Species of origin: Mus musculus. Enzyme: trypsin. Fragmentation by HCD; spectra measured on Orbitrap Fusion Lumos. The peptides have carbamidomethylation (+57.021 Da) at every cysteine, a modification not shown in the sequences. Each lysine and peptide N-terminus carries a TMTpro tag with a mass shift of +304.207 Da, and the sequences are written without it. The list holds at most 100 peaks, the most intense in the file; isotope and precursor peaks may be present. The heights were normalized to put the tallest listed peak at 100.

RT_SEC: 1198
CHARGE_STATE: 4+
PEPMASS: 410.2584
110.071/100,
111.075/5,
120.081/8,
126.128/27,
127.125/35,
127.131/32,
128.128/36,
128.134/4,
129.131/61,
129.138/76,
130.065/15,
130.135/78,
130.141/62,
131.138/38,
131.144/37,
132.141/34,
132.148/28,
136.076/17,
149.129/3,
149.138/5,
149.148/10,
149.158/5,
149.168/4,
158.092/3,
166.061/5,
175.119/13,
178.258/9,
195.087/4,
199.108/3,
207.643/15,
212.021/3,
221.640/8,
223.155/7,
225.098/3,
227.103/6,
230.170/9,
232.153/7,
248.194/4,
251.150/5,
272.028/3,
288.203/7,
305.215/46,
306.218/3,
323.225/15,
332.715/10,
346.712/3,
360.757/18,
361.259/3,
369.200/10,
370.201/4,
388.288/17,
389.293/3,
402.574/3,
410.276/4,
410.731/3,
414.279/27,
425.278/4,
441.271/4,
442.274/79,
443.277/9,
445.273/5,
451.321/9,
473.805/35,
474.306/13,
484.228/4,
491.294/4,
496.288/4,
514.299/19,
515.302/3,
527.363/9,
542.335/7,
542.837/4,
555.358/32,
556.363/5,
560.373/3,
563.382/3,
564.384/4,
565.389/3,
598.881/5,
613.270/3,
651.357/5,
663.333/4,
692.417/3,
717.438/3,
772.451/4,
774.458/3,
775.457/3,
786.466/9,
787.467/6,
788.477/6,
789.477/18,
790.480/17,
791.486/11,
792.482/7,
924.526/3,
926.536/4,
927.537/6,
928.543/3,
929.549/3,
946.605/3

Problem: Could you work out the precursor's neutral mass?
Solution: From (m/z − 1.00728) × 4 we get 1637.004 Da.

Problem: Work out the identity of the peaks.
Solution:
- 110.071: imm(H)
- 442.274: b1
- 130.135: reporter ion
- 129.138: reporter ion
- 130.141: reporter ion
- 129.131: reporter ion
- 305.215: cleaved tag
- 131.138: reporter ion
- 131.144: reporter ion
- 128.128: reporter ion
- 127.125: reporter ion
- 473.805: y5++
- 132.141: reporter ion
- 127.131: reporter ion
- 555.358: b2
- 132.148: reporter ion
- 414.279: a1
- 126.128: reporter ion
- 360.757: y3++
- 789.477: b4
- 790.480: b4 isotope
- 474.306: y5++ isotope
- 791.486: b4 2nd isotope
- 443.277: b1 isotope
- 527.363: a2
- 451.321: y1
- 221.640: b1++
- 542.335: y6++
- 792.482: b4 3rd isotope
- 223.155: internal IH-CO
- 227.103: internal PE
- 598.881: y7++
- 556.363: b2 isotope
- 111.075: imm(H) isotope
- 251.150: internal IH
- 542.837: y6++ isotope
- 496.288: internal PELR
- 128.134: reporter ion
- 425.278: y4++
- 692.417: b3
- 346.712: b3++
- 361.259: y3++ isotope
- 306.218: cleaved tag isotope
- 946.605: y5
- 199.108: internal PE-CO

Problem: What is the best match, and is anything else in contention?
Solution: HIHPELRK
Match probability: 99%

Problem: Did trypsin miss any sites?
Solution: The number of missed sites is 1: after R7.